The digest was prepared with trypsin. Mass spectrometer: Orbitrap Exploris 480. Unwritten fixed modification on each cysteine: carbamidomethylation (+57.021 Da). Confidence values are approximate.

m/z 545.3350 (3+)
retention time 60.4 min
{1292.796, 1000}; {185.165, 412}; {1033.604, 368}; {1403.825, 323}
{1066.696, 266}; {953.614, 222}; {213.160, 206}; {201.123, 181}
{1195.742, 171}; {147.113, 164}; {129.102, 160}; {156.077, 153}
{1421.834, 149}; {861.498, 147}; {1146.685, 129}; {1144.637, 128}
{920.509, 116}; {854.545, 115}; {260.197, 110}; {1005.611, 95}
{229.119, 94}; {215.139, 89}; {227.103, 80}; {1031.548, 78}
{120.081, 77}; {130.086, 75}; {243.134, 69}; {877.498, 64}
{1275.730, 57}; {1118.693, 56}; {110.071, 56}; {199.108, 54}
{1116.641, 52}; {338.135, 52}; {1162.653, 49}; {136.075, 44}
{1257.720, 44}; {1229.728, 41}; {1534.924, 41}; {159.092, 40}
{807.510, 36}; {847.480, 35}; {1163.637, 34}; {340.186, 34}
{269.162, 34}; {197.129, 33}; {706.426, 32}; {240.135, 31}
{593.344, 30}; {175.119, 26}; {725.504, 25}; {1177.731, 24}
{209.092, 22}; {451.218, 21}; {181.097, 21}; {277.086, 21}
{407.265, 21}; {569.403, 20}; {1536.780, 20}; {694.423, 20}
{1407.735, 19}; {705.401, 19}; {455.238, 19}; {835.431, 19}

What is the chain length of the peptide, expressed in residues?
Its length is 14 residues.

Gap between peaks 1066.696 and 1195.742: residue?
Gap of 129.046 observed, consistent with residue mass 129.043 for glutamate (E).

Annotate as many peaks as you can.
y1-H2O 129.10
y1-NH3 130.09
y1 147.11
a2 185.17
internal PV 197.13
internal EP-CO 199.11
internal VE-CO 201.12
internal EP-H2O 209.09
b2 213.16
internal LE-CO 215.14
internal EP 227.10
internal VE 229.12
internal LE 243.13
y2 260.20
internal LEP 340.19
y5 569.40
y6 725.50
y7 854.55
y8 953.61
y9 1066.70
b10-H2O 1144.64
b10 1162.65
y10-H2O 1177.73
y10 1195.74
y11 1292.80
y12-H2O 1403.83
y12 1421.83
y13 1534.92

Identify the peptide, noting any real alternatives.
- VLEPELVERPVIIK, probability 99%

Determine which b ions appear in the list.
b2 and b10.